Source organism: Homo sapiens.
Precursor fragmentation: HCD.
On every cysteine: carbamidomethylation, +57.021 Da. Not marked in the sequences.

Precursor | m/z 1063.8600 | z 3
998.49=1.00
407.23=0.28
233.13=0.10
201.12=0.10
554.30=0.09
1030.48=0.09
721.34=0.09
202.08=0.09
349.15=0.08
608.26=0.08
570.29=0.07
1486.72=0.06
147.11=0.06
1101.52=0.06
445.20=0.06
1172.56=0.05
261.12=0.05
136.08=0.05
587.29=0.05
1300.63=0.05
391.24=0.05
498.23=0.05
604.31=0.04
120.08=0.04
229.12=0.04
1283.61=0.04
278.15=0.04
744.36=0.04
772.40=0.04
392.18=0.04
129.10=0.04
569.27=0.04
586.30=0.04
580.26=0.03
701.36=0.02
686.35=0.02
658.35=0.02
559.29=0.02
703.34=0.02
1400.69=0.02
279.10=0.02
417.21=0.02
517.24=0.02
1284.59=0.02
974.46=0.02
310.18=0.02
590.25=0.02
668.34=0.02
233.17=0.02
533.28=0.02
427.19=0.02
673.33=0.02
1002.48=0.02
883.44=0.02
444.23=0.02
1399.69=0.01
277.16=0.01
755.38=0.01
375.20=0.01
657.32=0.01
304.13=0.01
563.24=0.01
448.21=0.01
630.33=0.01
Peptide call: (ac)-SLEDMLNRSNFIAAVSVQAAGTQSSYPYK
Estimated confidence: highly likely, 90%
Close rivals: n/a
Precursor mass error: +4.2 ppm | Backbone bonds with an ion: 12 of 28 | Protein match: Ribokinase (RBKS, Q9H477) | Residues: 286-314 | Organism: Homo sapiens | Order not fixed by the main ion series: S1-V15, G21-Q23
Fragment assignments: [(407.23, "y_3"), (1030.48, "y_9"), (349.15, "internal SNF"), (570.29, "y_4"), (1486.72, "y_14"), (147.11, "y_1"), (1101.52, "y_10"), (1172.56, "y_11"), (136.08, "imm(Y)"), (1300.63, "y_12"), (120.08, "imm(F)"), (1283.61, "y_12-NH3"), (744.36, "y_6"), (129.10, "y_1-H2O"), (1400.69, "y_26-H2O 2+"), (310.18, "y_2"), (1399.69, "y_13"), (375.20, "internal NFI"), (657.32, "y_5")]